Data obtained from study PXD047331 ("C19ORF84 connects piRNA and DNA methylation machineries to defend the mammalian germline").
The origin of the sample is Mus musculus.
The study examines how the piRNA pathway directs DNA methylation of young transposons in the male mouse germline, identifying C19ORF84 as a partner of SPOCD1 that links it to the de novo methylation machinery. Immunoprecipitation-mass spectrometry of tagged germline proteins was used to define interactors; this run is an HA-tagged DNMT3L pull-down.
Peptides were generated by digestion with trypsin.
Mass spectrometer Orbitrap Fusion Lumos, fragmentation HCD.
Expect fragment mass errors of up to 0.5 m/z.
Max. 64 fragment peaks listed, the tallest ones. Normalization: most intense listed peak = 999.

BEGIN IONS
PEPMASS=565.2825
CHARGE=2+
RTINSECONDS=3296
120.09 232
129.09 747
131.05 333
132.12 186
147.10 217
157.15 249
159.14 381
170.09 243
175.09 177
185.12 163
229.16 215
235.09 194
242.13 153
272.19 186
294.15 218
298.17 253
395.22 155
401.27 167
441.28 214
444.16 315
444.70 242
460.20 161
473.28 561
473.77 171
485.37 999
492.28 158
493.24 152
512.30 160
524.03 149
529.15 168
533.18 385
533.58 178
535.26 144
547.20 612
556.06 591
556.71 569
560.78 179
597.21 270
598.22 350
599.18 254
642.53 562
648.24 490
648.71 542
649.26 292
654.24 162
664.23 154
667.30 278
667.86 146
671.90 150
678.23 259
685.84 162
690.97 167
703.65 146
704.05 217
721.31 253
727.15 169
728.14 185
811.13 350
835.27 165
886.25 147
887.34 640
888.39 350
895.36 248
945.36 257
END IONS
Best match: ALSGM[+15.9949]GHVWR, 99%
Modifications: oxidation on M5 | Calculated monoisotopic mass: 1128.5498 Da | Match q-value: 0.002 | From protein: tRNA (guanine(6)-N(2))-methyltransferase THUMP3 (Thumpd3, P97770) | Protein positions: 456-465
Peak annotations: 157.15 [a(2) or y(1)-18], 159.14 [imm W], 175.09 [y(1)], 185.12 [b(2)], 272.19 [b(3)], 401.27 [y(6)^2], 460.20 [y(3)], 473.28 [y(8)^2], 533.18 [b(6)], 556.06 [precursor-18^2], 597.21 [y(4)], 654.24 [y(5)], 945.36 [y(8)]